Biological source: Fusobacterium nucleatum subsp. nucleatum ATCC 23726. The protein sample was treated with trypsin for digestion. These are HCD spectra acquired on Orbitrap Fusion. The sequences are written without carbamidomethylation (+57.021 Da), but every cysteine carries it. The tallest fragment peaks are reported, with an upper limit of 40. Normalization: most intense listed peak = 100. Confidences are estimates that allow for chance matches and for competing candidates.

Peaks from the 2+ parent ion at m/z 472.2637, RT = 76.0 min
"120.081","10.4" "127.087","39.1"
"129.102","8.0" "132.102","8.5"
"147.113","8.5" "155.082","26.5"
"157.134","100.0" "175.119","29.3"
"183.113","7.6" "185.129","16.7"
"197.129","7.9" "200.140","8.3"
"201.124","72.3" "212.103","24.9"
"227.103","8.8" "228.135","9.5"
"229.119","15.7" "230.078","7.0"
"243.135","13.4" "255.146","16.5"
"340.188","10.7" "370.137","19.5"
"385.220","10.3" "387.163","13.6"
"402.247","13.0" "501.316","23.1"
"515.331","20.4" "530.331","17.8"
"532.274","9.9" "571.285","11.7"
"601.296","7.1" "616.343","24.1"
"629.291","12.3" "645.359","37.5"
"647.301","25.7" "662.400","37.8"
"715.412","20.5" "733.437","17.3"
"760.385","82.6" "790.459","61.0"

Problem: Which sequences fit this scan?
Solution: DLVDNIVR
Match probability: 98%
Runners-up: nothing close

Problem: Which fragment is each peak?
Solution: {"175.119": "y_1", "201.124": "a_2", "229.119": "b_2", "501.316": "y_4", "616.343": "y_5", "715.412": "y_6"}
Probable co-eluting peptide: GPGAFINIR, 2+, precursor 472.77. Ions: b_2 155.082, b_3 212.103, y_3 402.247, y_4 515.331, y_5 662.400, y_6 733.437, y_7 790.459